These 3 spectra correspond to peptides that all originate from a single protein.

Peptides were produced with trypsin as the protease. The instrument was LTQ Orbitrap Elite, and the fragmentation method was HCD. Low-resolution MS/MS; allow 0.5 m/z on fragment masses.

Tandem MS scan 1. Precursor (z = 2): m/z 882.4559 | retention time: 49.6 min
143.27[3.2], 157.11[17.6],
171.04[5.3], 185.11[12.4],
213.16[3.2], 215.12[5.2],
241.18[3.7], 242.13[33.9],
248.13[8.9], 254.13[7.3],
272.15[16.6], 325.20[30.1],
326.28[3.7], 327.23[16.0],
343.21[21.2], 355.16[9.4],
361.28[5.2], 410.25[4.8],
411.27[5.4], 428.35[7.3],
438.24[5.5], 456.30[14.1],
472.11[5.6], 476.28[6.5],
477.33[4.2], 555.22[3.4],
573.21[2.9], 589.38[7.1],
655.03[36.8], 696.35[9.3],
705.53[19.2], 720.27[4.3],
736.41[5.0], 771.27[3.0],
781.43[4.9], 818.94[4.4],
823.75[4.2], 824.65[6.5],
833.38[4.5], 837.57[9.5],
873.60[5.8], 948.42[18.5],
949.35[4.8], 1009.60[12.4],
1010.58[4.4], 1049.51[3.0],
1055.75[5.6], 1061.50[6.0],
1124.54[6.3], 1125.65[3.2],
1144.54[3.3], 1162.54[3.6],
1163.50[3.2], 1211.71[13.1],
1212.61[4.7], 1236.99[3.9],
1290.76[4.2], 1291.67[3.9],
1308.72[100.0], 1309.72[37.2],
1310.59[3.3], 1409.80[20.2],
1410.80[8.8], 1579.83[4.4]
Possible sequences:
1. AIGLTPSDGDTFLDITK | near certain
Assignments: 157.11: a_2; 185.11: b_2; 242.13: b_3; 248.13: y_2; 327.23: a_4; 343.21: y_3-18; 355.16: b_4; 361.28: y_3; 428.35: a_5; 438.24: b_5-18; 456.30: b_5; 476.28: y_4; 589.38: y_5; 655.03: y_12^2; 696.35: y_13-18^2; 705.53: y_13^2; 736.41: y_6; 837.57: y_7; 873.60: precursor-18^2; 1009.60: y_9; 1124.54: y_10; 1125.65: y_10 iso1; 1211.71: y_11; 1212.61: y_11 iso1; 1290.76: y_12-18; 1308.72: y_12; 1309.72: y_12 iso1; 1409.80: y_13; 1410.80: y_13 iso1; 1579.83: y_15

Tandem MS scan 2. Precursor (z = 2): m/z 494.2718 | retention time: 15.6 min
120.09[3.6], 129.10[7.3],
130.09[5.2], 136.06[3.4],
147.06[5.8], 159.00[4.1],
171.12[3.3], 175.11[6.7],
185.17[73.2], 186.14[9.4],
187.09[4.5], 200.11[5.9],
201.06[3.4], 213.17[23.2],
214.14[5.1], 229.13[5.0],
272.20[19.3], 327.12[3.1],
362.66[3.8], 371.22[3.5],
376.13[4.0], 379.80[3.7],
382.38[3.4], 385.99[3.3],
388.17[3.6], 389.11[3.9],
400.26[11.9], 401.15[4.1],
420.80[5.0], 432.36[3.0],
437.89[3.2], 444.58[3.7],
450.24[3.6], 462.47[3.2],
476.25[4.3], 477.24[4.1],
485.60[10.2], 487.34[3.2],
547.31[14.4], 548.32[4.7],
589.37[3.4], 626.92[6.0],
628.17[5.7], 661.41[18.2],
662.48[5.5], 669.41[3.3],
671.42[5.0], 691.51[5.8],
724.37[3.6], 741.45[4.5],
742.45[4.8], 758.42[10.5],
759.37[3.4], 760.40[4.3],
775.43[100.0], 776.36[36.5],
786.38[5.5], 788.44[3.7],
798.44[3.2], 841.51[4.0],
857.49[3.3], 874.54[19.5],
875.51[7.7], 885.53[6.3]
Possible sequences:
1. IVNNFQPR | near certain
Assignments: 120.09: immonium F; 175.11: y_1; 185.17: a_2; 213.17: b_2; 272.20: y_2; 400.26: y_3; 401.15: y_3 iso1; 485.60: precursor-18^2; 547.31: y_4; 548.32: y_4 iso1; 661.41: y_5; 662.48: y_5 iso1; 758.42: y_6-17; 759.37: y_6-17 iso1; 775.43: y_6; 776.36: y_6 iso1; 857.49: y_7-17; 874.54: y_7; 875.51: y_7 iso1

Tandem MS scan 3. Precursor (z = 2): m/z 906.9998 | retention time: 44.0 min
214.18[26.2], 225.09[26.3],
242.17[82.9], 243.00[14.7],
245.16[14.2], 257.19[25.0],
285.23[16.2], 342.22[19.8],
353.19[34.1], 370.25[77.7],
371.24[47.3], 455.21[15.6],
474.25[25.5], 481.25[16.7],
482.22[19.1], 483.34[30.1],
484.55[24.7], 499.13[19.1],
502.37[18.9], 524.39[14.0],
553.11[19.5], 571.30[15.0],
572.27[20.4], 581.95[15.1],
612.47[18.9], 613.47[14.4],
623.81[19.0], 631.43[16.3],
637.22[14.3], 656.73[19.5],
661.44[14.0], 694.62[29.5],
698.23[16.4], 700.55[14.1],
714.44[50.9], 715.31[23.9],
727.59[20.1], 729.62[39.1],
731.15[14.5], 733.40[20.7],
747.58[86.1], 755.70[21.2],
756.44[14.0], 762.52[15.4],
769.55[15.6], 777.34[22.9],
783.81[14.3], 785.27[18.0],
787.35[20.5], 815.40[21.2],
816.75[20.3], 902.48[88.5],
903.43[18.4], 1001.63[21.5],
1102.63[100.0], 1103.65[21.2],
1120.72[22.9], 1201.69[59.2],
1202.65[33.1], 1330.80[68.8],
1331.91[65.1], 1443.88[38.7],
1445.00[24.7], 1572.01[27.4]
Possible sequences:
1. IQQIEVTVSTPDELIK | near certain
Assignments: 214.18: a_2; 225.09: b_2-17; 242.17: b_2; 342.22: a_3; 353.19: b_3-17; 370.25: b_3; 483.34: b_4; 502.37: y_4; 612.47: b_5; 714.44: y_6; 715.31: y_6 iso1; 815.40: y_7; 902.48: y_8; 903.43: y_8 iso1; 1001.63: y_9; 1102.63: y_10; 1103.65: y_10 iso1; 1201.69: y_11; 1202.65: y_11 iso1; 1330.80: y_12; 1331.91: y_12 iso1; 1443.88: y_13; 1445.00: y_13 iso1; 1572.01: y_14

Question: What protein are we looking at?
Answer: S-layer domain protein (Ccel_2393, B8I5J0, Ruminiclostridium cellulolyticum).

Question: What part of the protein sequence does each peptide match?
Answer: AIGLTPSDGDTFLDITK (80-96), IQQIEVTVSTPDELIK (228-243), IVNNFQPR (455-462).

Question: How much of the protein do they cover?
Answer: 41 of 522 residues (8%).